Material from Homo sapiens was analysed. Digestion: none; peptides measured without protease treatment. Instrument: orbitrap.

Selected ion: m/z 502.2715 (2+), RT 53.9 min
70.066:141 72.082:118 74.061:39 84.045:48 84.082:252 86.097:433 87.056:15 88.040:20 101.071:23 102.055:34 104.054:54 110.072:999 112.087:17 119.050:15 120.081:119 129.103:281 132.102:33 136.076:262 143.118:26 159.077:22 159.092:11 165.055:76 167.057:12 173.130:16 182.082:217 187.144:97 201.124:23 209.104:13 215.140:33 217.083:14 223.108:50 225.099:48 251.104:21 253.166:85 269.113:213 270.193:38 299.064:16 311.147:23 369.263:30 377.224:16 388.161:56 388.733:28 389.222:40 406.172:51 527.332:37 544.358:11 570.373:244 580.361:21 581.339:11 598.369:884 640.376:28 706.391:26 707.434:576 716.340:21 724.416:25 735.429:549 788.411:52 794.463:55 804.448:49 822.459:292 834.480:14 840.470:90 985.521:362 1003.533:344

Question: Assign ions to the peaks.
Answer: y1+ at 182.082; y2+ at 269.113; y3+ at 406.172; b2+ at 270.193; b5+ at 527.332; b6+ at 598.369; b7+ at 735.429; b8+ at 822.459; y2-H2O+ at 251.104; y3-H2O+ at 388.161; y7-H2O+ at 716.340; b2-NH3+ at 253.166; b6-H2O+ at 580.361; b6-NH3+ at 581.339; b8-H2O+ at 804.448; a6+ at 570.373; a7+ at 707.434; a8+ at 794.463; p+ at 1003.533; SA internal at 159.077; AH internal at 209.104; HS internal at 225.099; immonium L/I at 86.097; immonium H at 110.072; immonium R-NH3 at 112.087; immonium Y at 136.076

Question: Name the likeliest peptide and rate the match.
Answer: LRIGSAHSY, 99%